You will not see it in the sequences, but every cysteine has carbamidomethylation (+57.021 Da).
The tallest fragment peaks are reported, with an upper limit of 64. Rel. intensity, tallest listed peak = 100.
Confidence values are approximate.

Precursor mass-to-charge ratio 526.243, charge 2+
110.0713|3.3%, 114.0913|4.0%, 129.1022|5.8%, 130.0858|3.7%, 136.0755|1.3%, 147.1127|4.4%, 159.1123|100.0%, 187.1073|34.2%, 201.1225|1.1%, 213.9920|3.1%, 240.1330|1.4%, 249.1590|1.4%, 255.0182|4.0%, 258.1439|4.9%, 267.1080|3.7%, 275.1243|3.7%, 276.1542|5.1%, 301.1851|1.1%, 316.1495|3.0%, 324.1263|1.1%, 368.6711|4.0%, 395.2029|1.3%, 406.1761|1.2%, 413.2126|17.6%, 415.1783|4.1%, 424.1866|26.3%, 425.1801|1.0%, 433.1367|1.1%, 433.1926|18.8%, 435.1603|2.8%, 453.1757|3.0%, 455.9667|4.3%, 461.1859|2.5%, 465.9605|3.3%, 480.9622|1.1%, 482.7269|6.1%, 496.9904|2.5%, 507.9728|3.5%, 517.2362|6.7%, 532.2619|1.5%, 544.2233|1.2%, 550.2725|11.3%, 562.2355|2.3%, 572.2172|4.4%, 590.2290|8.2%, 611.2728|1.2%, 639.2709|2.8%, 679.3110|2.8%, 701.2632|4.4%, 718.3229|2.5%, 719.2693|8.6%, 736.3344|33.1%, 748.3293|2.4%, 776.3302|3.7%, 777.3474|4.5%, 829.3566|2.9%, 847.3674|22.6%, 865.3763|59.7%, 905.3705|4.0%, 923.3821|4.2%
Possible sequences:
1. SVEGEHHEK (very high, 99%)
Formula: C43H66N14O17; Monoisotopic mass: 1050.4730 Da; Matched intensity: 83%; Neutral mass: 1050.471 Da; Residues the ladder does not order: none
Ion assignments: 147.11 -> y(1); 276.15 -> y(2); 413.21 -> y(3); 550.27 -> y(4); 679.31 -> y(5); 736.33 -> y(6); 368.67 -> y(6)++; 865.38 -> y(7); 433.19 -> y(7)++; 482.73 -> y(8)++; 187.11 -> b(2); 316.15 -> b(3); 639.27 -> b(6); 776.33 -> b(7); 905.37 -> b(8); 129.10 -> y(1)-H2O; 130.09 -> y(1)-NH3; 258.14 -> y(2)-H2O; 395.20 -> y(3)-H2O; 532.26 -> y(4)-H2O; 718.32 -> y(6)-H2O; 847.37 -> y(7)-H2O; 424.19 -> y(7)-H2O++; 159.11 -> a(2); 611.27 -> a(6); 517.24 -> prec-H2O++; 267.11 -> int EH; 275.12 -> int HH; 324.13 -> int GEH; 415.18 -> int VEGE; 461.19 -> int GEHH; 110.07 -> imm H

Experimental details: Organism of origin: Homo sapiens. Dissociation method: HCD.